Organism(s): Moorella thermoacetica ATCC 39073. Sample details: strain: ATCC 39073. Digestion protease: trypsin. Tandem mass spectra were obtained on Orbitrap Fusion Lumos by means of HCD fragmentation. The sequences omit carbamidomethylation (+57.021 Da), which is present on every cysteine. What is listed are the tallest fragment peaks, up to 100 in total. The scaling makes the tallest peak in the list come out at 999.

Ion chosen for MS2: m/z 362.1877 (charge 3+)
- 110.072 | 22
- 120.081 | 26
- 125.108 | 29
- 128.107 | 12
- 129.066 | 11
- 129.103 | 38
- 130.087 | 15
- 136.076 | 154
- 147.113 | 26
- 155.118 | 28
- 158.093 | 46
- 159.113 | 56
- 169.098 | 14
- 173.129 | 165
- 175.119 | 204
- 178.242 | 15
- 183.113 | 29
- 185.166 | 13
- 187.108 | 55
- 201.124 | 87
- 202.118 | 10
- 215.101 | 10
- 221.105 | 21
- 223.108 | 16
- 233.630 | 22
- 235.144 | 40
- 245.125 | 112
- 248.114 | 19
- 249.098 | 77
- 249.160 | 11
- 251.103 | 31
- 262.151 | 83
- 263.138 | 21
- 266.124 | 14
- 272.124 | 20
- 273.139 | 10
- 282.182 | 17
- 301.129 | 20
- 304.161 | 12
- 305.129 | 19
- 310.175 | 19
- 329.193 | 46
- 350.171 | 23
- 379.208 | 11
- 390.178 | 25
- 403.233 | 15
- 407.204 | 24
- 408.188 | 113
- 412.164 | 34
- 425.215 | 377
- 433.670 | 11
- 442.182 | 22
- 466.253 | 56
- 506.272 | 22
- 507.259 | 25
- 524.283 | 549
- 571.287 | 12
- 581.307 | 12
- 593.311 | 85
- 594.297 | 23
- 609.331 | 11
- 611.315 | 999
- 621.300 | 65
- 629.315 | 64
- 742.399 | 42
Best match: AGDVLYHGPR, fairly confident
Error: -4.5 ppm | Cleavages seen: 7 of 9 | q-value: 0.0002 | Neutral mass: 1083.541 Da | Specificity: one end was not made by the enzyme | Order taken from the database: D3-V4, G8-P9
Fragment matches:
175.119 y1 +R
329.193 y3 +GP
466.253 y4 +H
233.630 y4(2+)
629.315 y5 +Y
742.399 y6 +L
507.259 y9(2+) +GDV
129.066 b2 +AG
158.093 y1-NH3
110.072 H immonium
136.076 Y immonium